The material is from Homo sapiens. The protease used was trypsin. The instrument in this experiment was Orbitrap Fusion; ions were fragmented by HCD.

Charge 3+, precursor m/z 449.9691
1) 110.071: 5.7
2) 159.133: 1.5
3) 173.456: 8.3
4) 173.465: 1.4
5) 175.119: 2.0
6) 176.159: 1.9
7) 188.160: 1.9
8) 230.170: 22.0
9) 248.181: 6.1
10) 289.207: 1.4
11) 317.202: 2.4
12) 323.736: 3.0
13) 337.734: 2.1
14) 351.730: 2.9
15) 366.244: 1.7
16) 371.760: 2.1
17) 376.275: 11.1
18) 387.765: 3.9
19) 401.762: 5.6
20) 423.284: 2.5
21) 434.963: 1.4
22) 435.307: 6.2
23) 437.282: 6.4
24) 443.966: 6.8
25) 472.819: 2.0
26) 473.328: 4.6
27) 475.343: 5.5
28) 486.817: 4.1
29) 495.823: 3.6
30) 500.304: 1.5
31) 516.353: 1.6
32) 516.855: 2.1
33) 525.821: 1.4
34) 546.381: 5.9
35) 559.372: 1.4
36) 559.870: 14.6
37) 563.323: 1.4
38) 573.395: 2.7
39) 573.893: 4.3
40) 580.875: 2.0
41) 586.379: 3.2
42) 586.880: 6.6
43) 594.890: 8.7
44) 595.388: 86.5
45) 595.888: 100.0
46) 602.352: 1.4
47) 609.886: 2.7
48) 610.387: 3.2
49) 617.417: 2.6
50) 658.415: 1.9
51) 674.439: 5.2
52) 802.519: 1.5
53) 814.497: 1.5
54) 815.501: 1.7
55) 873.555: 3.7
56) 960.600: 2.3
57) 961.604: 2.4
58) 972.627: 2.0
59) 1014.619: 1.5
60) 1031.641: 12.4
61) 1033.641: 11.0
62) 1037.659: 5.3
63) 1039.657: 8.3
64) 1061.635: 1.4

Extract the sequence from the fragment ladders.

Precursor: m/z 449.9691; charge: 3+; neutral mass: 1346.885 Da.

Reading from the C-terminal end, the y series starts at water plus a proton (19.018):
y1 376.275: +357.257 = K(+229.16)
y2 475.343: +99.068 = V
y3 546.381: +71.038 = A
y4 617.417: +71.036 = A
y5 674.439: +57.022 = G
Last y ion to whole peptide (MH+): 673.45 = possibly K(+229.16) + S, after taking off the terminal +229.16

b ladder, read from the N-terminal end, beginning with a proton (1.007):
b1 317.202: +316.195 = S with the terminal +229.16
b? 802.519: +485.317 = possibly K(+229.16) + Q
b? 873.555: +71.036 = A
b? 972.627: +99.072 = V
Taking water and the last b ion from MH+ leaves 357.26 = K(+229.16)

Between the cleavages of b 317.202 and y 674.439, by the precursor mass: 357.26 = K(+229.16)

The match is the peptide [TMT6plex]-SK[TMT6plex]GAAVK[TMT6plex]. Its calculated mass is 1346.885 Da.

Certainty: firm
Matched peaks: 376.275 [y1], 475.343 [y2], 546.381 [y3], 617.417 [y4], 674.439 [y5], 516.353 [y6 2+], 317.202 [b1], 337.734 [b2 2+], 366.244 [b3 2+], 802.519 [b4], 401.762 [b4 2+], 873.555 [b5], 437.282 [b5 2+], 972.627 [b6], 486.817 [b6 2+], 289.207 [a1], 443.966 [p-H2O 3+], 230.170 [tag ion], 516.855 [y6 2+ iso1]